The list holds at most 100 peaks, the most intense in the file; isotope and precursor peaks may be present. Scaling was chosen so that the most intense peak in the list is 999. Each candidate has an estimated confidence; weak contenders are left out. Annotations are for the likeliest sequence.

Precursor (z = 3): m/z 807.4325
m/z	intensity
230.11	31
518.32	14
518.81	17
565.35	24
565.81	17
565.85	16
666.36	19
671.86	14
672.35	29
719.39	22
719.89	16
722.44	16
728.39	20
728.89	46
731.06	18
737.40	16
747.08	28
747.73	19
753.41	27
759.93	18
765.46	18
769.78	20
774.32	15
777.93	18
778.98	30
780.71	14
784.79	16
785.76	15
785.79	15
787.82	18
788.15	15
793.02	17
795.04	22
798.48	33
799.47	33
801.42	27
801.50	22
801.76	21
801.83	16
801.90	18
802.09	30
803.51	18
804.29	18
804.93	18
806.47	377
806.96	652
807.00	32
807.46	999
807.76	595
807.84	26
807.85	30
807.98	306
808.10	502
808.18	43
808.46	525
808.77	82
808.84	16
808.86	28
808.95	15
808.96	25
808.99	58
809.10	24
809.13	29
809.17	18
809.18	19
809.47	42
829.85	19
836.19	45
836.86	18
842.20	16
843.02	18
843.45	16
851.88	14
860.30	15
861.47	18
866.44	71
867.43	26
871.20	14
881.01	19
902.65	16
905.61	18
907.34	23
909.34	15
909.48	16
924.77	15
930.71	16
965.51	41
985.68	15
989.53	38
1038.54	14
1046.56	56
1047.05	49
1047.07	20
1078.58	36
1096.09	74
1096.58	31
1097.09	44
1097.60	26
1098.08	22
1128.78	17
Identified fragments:
* 666.36 = y5
* 737.40 = y6 +A
* 866.44 = y7 +E
* 965.51 = y8 +V
* 1078.58 = y9 +L
* 759.93 = y14²⁺
* 989.53 = y18²⁺
* 1046.56 = y19²⁺ +N
* 1096.09 = y20²⁺ +V
* 731.06 = y20³⁺
* 774.32 = b7
* 671.86 = b13²⁺
* 728.39 = b14²⁺ +L
* 777.93 = b15²⁺ +V
* 719.39 = y6-H2O
* 801.42 = precursor-H2O³⁺
* 801.76 = precursor-H2O³⁺ iso1
* 802.09 = precursor-H2O³⁺ iso2
* 1047.07 = y19²⁺ iso1
* 1096.58 = y20²⁺ iso1
* 1097.09 = y20²⁺ iso2
* 1097.60 = y20²⁺ iso3
Proposed peptide: TQVNSEDKGALAKLVEAIRTNY
Match confidence: fairly confident
Modified residues: none
Chemical formula: C104H174N30O36
Calculated monoisotopic mass: 2419.2707 Da
Mass error: +2.1 ppm
Cleavages seen: 10 of 21
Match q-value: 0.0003
From protein: Large ribosomal subunit protein eL8 (Rpl7a, P12970)
Measured neutral mass: 2419.276 Da

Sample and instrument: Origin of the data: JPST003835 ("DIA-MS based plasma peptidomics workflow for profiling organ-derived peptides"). Sample source (organism): Mus musculus. No enzymatic digestion preceded the measurement of these peptides. Note that the instrument was timsTOF HT.